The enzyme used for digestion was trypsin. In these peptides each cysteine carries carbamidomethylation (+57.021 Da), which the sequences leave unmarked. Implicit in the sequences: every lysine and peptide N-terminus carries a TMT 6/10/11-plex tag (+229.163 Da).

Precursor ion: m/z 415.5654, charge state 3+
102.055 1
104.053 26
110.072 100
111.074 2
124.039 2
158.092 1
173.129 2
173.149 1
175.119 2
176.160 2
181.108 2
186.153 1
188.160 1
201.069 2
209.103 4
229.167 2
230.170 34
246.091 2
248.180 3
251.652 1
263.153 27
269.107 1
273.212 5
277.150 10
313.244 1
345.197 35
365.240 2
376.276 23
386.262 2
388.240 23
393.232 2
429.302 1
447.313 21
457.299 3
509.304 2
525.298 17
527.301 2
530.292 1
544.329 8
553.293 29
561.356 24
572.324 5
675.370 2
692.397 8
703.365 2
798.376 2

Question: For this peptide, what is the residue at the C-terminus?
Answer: The residue is lysine (K).

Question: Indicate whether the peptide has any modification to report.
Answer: The answer is no.

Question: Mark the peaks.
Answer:
376.276	y1 +K
447.313	y2 +A
561.356	y3 +N
692.397	y4 +M
345.197	b1 +D
553.293	b3 +AH
277.150	b3(2+)
798.376	b5 +MN
429.302	y2-H2O
544.329	y3-NH3
675.370	y4-NH3
388.240	a2
525.298	a3
181.108	int(AH-CO)
209.103	int(AH)
246.091	int(MN)
269.107	int(HM)
104.053	imm(M)
110.072	imm(H)
230.170	whole tag
111.074	imm(H) 13C

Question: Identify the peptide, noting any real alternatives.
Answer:
1. DAHMNAK	98%